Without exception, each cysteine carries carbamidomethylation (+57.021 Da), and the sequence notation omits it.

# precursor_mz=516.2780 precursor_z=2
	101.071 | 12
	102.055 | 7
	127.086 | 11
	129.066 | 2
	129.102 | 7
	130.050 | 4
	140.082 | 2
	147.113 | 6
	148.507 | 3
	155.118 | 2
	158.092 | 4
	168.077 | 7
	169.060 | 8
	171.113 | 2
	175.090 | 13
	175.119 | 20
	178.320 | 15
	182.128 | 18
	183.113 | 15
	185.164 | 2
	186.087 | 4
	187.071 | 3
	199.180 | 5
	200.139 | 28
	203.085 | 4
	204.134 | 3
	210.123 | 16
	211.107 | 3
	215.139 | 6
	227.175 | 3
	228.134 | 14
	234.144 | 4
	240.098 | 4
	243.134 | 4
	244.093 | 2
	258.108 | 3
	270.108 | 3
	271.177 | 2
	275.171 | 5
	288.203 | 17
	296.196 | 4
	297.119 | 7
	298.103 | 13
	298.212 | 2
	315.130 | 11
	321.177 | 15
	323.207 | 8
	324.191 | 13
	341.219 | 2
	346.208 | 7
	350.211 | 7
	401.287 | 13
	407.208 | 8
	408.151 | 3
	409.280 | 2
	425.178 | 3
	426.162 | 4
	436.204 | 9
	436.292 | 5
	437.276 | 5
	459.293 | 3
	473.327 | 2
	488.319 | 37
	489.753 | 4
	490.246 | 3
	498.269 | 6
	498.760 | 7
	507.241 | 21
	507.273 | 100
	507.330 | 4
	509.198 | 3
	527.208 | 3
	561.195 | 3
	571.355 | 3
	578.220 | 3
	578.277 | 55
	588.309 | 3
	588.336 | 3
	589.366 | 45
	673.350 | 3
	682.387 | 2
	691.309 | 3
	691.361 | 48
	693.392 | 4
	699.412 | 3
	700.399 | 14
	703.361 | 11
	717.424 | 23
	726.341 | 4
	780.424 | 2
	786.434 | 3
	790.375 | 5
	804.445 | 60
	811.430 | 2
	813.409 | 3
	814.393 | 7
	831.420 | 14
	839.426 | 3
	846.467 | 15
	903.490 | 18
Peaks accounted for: y1+ 175.119, y2+ 288.203, y3+ 401.287, y4+ 488.319, y5+ 589.366, y6+ 717.424, y7+ 846.467, y8+ 903.490, b2+ 186.087, b3+ 315.130, y2-NH3+ 271.177, y5-H2O+ 571.355, y6-H2O+ 699.412, y6-NH3+ 700.399, y6-H2O++ 350.211, b2-H2O+ 168.077, b2-NH3+ 169.060, b3-H2O+ 297.119, b3-NH3+ 298.103, b4-H2O+ 425.178, b4-NH3+ 426.162, b5-NH3+ 527.208, b7-H2O+ 726.341, b8-H2O+ 839.426, a1+ 101.071, a2+ 158.092, prec-H2O++ 507.273, GE internal 187.071, LL-CO internal 199.180, LL internal 227.175, EQ-H2O internal 240.098, EQ internal 258.108, E immonium 102.055
Shortlist: {"QGEQTSLLR": "99%"}
PTMs: none | Elemental formula: C42H74N14O16 | Calculated monoisotopic mass: 1030.5407 Da | Precursor error: +0.7 ppm | Share of listed intensity explained: 43% | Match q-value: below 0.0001 | Measured neutral mass: 1030.541 Da
Likely co-fragmented peptide: QVILAADSSK (2+), giving y1+ 147.113, b2+ 228.134, y2+ 234.144, y3+ 321.177, b3+ 341.219, y4+ 436.204, y5+ 507.241, y6+ 578.277, y7+ 691.361, y8+ 804.445

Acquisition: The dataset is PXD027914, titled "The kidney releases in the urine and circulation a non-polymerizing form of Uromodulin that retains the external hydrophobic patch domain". The proteins were cleaved with trypsin. The peptide ions were fragmented by HCD.